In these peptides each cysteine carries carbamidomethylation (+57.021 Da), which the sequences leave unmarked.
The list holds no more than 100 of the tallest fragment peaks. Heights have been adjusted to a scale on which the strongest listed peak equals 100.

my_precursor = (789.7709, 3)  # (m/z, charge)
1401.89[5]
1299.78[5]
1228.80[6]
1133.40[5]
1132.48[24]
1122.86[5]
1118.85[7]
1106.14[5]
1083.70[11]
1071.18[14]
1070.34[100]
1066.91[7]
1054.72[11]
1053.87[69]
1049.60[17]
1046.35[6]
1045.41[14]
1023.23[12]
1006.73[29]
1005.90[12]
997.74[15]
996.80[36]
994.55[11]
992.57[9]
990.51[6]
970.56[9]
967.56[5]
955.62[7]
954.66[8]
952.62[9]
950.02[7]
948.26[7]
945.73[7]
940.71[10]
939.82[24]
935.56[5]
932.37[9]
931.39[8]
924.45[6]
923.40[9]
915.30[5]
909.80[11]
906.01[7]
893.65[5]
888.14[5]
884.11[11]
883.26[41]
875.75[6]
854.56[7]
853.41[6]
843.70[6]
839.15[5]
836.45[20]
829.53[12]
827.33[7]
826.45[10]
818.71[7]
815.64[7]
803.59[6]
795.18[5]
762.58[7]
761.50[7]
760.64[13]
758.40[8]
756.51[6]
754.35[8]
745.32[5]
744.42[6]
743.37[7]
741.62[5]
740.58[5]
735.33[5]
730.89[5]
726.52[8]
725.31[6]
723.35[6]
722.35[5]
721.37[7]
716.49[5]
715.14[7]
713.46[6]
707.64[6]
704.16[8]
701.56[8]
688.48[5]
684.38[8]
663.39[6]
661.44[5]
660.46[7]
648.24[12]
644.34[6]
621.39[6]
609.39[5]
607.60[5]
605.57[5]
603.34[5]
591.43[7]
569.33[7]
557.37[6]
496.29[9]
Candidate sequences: {"NFNNLIIHPLSNFSAQSIKPL": "very strong"}
Mass error: +6.8 ppm; Explained intensity: 35%; Cleavages seen: 12 of 20; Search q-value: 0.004; Protein match: Uncharacterized protein (mhp493, Q600G2); Position in protein: 171-191; Neutral mass: 2366.291 Da; Peptide ends: one end was not made by the enzyme; Residues the ladder does not order: N1-F2, P9-N12, F13-S14, A15-Q16, S17-I18, P20-L21
Labelled peaks:
557.37 → y(5)
603.34 → b(5)
716.49 → b(6)
754.35 → b(13)-NH3^2+ or b(13)-H2O^2+
756.51 → y(7)
826.45 → y(15)^2+ or y(8)-NH3
829.53 → b(7)
883.26 → y(16)^2+
939.82 → y(17)^2+
990.51 → y(9)
996.80 → y(18)^2+
1005.90 → b(18)^2+
1045.41 → b(9)-H2O or y(19)-NH3^2+
1053.87 → y(19)^2+
1070.34 → b(19)^2+
1401.89 → y(13)

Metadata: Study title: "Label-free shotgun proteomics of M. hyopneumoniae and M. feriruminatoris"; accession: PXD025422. Species in the dataset: Mesomycoplasma hyopneumoniae 232 and Mycoplasma feriruminatoris. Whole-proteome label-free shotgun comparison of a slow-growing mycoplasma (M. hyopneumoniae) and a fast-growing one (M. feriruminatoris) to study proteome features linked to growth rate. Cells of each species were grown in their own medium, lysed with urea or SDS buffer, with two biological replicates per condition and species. Experimental condition: strain: 232; material: cells; medium: Hayflick medium without glucose with 0.5% sodium pyruvate; time: 48 h growth. Proteins were proteolysed with trypsin. Instrument and fragmentation method: LTQ Orbitrap Velos, CID. MS2 resolution: low (0.5 m/z tolerance).